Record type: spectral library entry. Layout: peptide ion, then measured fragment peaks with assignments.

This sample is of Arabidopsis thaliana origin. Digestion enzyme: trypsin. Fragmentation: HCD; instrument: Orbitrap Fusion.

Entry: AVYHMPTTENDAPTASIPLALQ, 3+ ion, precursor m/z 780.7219
> 108.443 3
> 110.071 9 (imm. H)
> 120.080 6
> 130.040 5
> 130.050 64 (y1-NH3)
> 136.075 7 (imm. Y)
> 143.118 10 (a2)
> 147.076 100 (y1)
> 167.099 4
> 171.112 10 (b2)
> 181.096 16 (int PT-H2O)
> 181.625 17
> 183.149 21 (int IP-CO)
> 194.949 4
> 199.108 12 (int PT)
> 211.144 33 (int IP)
> 227.714 4
> 230.077 6 (int ND)
> 231.096 5 (int TE)
> 242.149 5 (y2-H2O)
> 243.134 5 (y2-NH3)
> 252.134 15 (int APT-H2O)
> 260.161 37 (y2)
> 270.145 10 (int APT)
> 282.182 46 (int PLA)
> 301.121 5
> 321.157 8
> 331.196 7 (y3)
> 339.166 27
> 357.178 12 (int PTAS)
> 363.205 5
> 367.272 9
> 376.719 6
> 395.267 18 (int IPLA)
> 434.241 10
> 452.249 11
> 464.291 5
> 471.231 11 (b4)
> 472.240 13
> 491.113 5
> 541.335 43 (y5)
> 574.283 7 (a5)
> 602.274 33 (b5)
> 612.764 8
> 630.775 12
> 631.273 13
> 659.268 6
> 668.364 7
> 729.302 6
> 734.432 6
> 735.420 6
> 751.444 6
> 800.362 6 (b7)
> 835.375 6 (b16-NH3++)
> 835.873 10 (b16-NH3++ M+1)
> 901.417 7 (b8)
> 1010.599 7 (y10)
> 1031.464 7
> 1259.557 7 (b11)
> 1260.551 11
> 1261.534 18
> 1330.579 20 (b12)
> 1331.578 47
> 1332.578 49
Posterior probability: 99%

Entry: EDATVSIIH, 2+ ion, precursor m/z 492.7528
> 84.044 6 (imm. E-H2O)
> 86.096 14 (imm. L/I)
> 92.417 4
> 102.055 10 (a1)
> 104.052 5
> 110.071 12 (imm. H)
> 145.097 5 (int AT-CO)
> 149.710 4
> 155.081 8 (int AT-H2O)
> 156.077 100 (y1)
> 163.432 4
> 173.092 4 (int AT)
> 173.128 17 (int TV-CO)
> 181.060 8
> 181.634 10
> 199.071 12
> 201.123 10 (int TV)
> 217.082 13 (a2)
> 227.066 14 (b2-H2O)
> 236.678 4
> 245.077 14 (b2)
> 252.098 8
> 269.161 38 (y2)
> 270.108 6
> 282.181 9
> 298.104 10 (b3-H2O)
> 300.195 6
> 353.146 7
> 361.181 4
> 381.140 30
> 382.245 8 (y3)
> 383.231 8
> 399.151 19 (b4-H2O)
> 452.213 12
> 454.269 6
> 465.947 4
> 469.277 47 (y4)
> 568.347 24 (y5)
> 657.123 4
> 669.393 15 (y6)
> 670.417 4
> 679.939 5
> 740.429 8 (y7)
Posterior probability: 99%

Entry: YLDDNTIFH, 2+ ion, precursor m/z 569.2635
> 84.045 4
> 84.082 8
> 86.097 41 (imm. L/I)
> 91.055 3
> 101.934 2
> 108.694 2
> 110.073 23 (imm. H)
> 120.082 10 (imm. F)
> 129.104 7
> 130.087 5
> 136.065 6
> 136.077 100 (imm. Y)
> 147.115 12
> 156.079 23 (y1)
> 162.621 2
> 173.130 3
> 178.135 3
> 181.635 5
> 183.151 3
> 201.127 4
> 223.159 12
> 249.163 54 (a2)
> 251.154 14
> 260.200 6
> 271.535 3
> 277.156 4 (b2)
> 285.139 7 (y2-H2O)
> 286.825 2
> 303.150 31 (y2)
> 341.186 5
> 359.198 42
> 392.244 2
> 411.712 2
> 413.210 5
> 416.233 4 (y3)
> 427.908 3
> 428.147 10
> 446.159 11 (int DDNT)
> 465.287 3
> 493.182 3
> 517.278 4 (y4)
> 541.236 7
> 559.243 4
> 631.329 7 (y5)
> 643.850 4
> 672.408 8
> 729.343 3 (y6-NH3)
> 731.399 4
> 746.358 8 (y6)
> 756.352 2
> 783.452 3
> 861.388 26 (y7)
> 877.472 4
> 878.476 6
> 886.545 3
> 887.542 6
> 974.464 7 (y8)
> 991.561 4
Posterior probability: 99%